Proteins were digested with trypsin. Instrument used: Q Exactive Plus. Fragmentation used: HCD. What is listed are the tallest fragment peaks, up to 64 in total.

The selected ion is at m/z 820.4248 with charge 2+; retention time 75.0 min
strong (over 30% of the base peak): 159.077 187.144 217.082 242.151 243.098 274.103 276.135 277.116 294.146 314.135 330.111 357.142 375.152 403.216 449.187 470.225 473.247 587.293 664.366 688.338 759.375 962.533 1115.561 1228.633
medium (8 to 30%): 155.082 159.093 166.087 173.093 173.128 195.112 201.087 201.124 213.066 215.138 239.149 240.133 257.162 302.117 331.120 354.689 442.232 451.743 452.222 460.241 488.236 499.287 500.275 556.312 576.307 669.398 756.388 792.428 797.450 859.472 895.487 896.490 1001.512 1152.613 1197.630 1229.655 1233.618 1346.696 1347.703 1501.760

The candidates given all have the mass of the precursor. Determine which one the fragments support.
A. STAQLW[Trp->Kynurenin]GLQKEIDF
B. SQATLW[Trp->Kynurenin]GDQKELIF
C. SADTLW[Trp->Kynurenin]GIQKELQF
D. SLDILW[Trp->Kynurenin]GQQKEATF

The answer is C. b and y ion matches: 1 for A, 1 for B, 12 for C and 2 for D.

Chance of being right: 0.90
Peak labels: 159.077: b2+, 159.093: immonium W, 166.087: y1+, 274.103: b3+, 276.135: y2-H2O+, 277.116: y2-NH3+, 294.146: y2+, 357.142: b4-H2O+, 375.152: b4+, 460.241: a5+, 470.225: b5-H2O+, 488.236: b5+, 499.287: internal IQKE, 664.366: y5+, 792.428: y6+, 962.533: y8+, 1152.613: y9+, 1233.618: b11+, 1346.696: b12+, 1347.703: b12+ isotope